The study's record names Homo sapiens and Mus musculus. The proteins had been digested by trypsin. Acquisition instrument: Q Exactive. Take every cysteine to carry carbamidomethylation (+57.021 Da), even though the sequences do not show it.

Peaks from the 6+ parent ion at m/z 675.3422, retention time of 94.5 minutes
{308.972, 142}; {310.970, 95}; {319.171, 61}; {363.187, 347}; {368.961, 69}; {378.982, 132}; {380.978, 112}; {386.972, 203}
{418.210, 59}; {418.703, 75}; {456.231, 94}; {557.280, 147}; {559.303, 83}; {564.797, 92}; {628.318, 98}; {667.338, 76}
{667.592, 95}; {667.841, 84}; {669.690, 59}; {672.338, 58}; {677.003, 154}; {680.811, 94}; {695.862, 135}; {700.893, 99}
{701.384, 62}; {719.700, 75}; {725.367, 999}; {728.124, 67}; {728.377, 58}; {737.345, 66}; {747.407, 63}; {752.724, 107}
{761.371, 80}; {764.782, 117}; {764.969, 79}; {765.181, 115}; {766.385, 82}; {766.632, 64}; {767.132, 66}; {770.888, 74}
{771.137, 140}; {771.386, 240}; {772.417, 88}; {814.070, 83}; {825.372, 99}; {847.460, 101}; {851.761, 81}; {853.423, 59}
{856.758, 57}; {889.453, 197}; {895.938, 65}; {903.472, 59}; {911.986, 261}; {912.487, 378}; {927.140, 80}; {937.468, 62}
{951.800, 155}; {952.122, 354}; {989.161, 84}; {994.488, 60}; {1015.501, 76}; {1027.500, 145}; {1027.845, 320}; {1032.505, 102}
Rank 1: VKTDRPLPENPYHSRPRPDPSPEIEGDLQPATHGSR with an M+1 precursor (confidence 55%); alternatively VKTDRPLPEN[Deamidated]PYHSRPRPDPSPEIEGDLQPATHGSR (confidence 20%)
Fragment ions under the best match:
725.367 y7
363.187 y7++
889.453 b23+++
557.280 y5
1027.500 b27+++
752.724 b19+++
628.318 y6
456.231 y4
989.161 b26+++
927.140 b24+++
418.703 y8-NH3++
895.938 y17++
319.171 y3
418.210 y8-H2O++
853.423 y8
672.338 precursor-NH3^6